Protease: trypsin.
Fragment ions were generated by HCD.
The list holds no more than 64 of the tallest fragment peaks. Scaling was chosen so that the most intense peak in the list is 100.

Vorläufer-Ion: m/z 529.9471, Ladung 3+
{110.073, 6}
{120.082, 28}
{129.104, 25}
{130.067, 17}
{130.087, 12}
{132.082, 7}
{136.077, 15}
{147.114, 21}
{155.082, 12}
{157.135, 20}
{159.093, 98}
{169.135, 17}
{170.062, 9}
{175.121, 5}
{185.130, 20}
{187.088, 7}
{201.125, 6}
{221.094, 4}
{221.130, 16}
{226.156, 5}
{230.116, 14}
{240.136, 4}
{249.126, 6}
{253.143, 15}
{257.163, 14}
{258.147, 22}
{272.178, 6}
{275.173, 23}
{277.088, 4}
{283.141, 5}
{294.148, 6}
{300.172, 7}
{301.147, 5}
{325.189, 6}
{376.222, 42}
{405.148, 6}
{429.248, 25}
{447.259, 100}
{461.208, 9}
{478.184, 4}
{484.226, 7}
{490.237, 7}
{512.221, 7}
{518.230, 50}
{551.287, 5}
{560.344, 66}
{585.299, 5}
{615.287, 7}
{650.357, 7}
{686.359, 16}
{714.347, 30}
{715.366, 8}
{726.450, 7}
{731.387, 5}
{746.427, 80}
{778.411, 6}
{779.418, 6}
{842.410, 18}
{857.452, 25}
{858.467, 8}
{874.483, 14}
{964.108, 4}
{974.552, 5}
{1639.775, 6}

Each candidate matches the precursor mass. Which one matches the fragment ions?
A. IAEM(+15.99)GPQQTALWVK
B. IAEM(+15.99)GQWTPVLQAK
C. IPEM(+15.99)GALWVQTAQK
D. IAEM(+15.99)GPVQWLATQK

Candidate D, IAEM(+15.99)GPVQWLATQK. Matches (b and y ions) = 5 for A, 4 for B, 4 for C and 13 for D.

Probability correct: 0.99
Interpreted peaks: 147.114 = y(1), 275.173 = y(2), 376.222 = y(3), 447.259 = y(4), 560.344 = y(5), 746.427 = y(6), 874.483 = y(7), 185.130 = b(2), 461.208 = b(4), 518.230 = b(5), 615.287 = b(6), 714.347 = b(7), 842.410 = b(8), 129.104 = y(1)-18, 130.087 = y(1)-17, 257.163 = y(2)-18, 258.147 = y(2)-17, 429.248 = y(4)-18, 857.452 = y(7)-17, 551.287 = b(6)-64, 650.357 = b(7)-64, 778.411 = b(8)-64, 157.135 = a(2), 490.237 = a(5), 686.359 = a(7), 155.082 = internal GP, 230.116 = internal TQ, 272.178 = internal WL-28, 277.088 = internal EM(+15.99), 300.172 = internal WL, 325.189 = internal PVQ, 405.148 = internal AEM(+15.99)G, 159.093 = Imm-W